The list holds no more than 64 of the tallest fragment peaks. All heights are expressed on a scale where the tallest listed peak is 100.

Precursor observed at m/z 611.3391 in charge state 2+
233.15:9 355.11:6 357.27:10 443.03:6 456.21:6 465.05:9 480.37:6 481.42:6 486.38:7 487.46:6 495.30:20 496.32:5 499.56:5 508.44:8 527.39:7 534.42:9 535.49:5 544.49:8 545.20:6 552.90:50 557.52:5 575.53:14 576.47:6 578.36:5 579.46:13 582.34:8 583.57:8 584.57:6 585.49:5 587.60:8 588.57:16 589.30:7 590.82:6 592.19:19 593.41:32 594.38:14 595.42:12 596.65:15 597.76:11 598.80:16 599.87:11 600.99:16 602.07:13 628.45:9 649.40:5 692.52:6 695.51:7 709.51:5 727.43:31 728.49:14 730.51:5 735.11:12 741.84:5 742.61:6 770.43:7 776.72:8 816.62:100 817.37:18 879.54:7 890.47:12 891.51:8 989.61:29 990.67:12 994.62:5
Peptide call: VKDLATVYVDV (0.99)
Calculated mass: 1220.6653 Da | Mass error: -1.3 ppm | Matched intensity: 32% | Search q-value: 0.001 | Protein: Apolipoprotein A-I (APOA1, P02647) | Taxon: Homo sapiens | Observed mass: 1220.664 Da | Order not fixed by the main ion series: V1-K2, D10-V11
Annotation:
233.15 9 y2
355.11 6 unassigned
357.27 10 unassigned
443.03 6 unassigned
456.21 6 b4
465.05 9 unassigned
480.37 6 unassigned
481.42 6 unassigned
486.38 7 unassigned
487.46 6 unassigned
495.30 20 y4
496.32 5 y4 iso1
499.56 5 unassigned
508.44 8 unassigned
527.39 7 b5
534.42 9 unassigned
535.49 5 unassigned
544.49 8 unassigned
545.20 6 unassigned
552.90 50 b10^2 or y10-18^2
557.52 5 unassigned
575.53 14 unassigned
576.47 6 unassigned
578.36 5 unassigned
579.46 13 unassigned
582.34 8 unassigned
583.57 8 unassigned
584.57 6 unassigned
585.49 5 unassigned
587.60 8 unassigned
588.57 16 unassigned
589.30 7 unassigned
590.82 6 unassigned
592.19 19 unassigned
593.41 32 unassigned
594.38 14 y5
595.42 12 unassigned
596.65 15 unassigned
597.76 11 unassigned
598.80 16 unassigned
599.87 11 unassigned
600.99 16 unassigned
602.07 13 unassigned
628.45 9 b6
649.40 5 unassigned
692.52 6 unassigned
695.51 7 y6
709.51 5 b7-18
727.43 31 b7
728.49 14 b7 iso1
730.51 5 unassigned
735.11 12 unassigned
741.84 5 unassigned
742.61 6 unassigned
770.43 7 unassigned
776.72 8 unassigned
816.62 100 unassigned
817.37 18 unassigned
879.54 7 y8
890.47 12 b8
891.51 8 b8 iso1
989.61 29 b9
990.67 12 b9 iso1
994.62 5 y9

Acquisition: Taxonomy: Homo sapiens. Digestion: trypsin. Fragmentation method: CID. Expect fragment mass errors of up to 0.5 m/z.